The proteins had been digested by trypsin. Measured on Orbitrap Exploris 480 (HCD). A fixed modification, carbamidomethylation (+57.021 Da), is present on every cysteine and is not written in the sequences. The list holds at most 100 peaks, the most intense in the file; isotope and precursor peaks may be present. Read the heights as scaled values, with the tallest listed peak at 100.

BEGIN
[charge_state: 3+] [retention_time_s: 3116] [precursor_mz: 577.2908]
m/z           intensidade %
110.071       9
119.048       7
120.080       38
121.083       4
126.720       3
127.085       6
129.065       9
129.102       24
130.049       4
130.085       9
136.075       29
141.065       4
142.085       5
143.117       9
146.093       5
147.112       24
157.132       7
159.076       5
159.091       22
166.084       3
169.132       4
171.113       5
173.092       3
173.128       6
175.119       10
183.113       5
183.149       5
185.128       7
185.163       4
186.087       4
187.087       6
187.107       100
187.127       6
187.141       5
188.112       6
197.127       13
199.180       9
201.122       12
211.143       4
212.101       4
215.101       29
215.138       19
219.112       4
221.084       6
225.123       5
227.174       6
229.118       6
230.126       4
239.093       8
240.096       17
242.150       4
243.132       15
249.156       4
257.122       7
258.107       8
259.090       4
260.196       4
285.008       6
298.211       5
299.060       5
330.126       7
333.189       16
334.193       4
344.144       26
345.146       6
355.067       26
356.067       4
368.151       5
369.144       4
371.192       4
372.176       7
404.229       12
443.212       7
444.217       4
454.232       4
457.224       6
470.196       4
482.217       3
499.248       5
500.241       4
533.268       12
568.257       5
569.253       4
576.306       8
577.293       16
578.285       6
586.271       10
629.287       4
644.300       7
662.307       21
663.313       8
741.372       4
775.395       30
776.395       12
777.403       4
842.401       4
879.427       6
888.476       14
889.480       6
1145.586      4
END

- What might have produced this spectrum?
  DVELEQQLLEEAWK (0.99)

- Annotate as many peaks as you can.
  129.10 y1-H2O
130.09 y1-NH3
147.11 y1
159.09 immonium W
187.11 a2
188.11 a2 13C
215.10 b2
330.13 int(EEA)
333.19 y2
334.19 y2 13C
344.14 b3
345.15 b3 13C
371.19 int(LEQ)
372.18 int(ELE)
404.23 y3
443.21 int(LEEA)
444.22 int(LEEA) 13C
457.22 b4
499.25 int(LEQQ)
533.27 y4
568.26 b5-H2O
586.27 b5
644.30 y5-H2O
662.31 y5
663.31 y5 13C
775.40 y6
776.40 y6 13C
777.40 y6 13C2
888.48 y7
889.48 y7 13C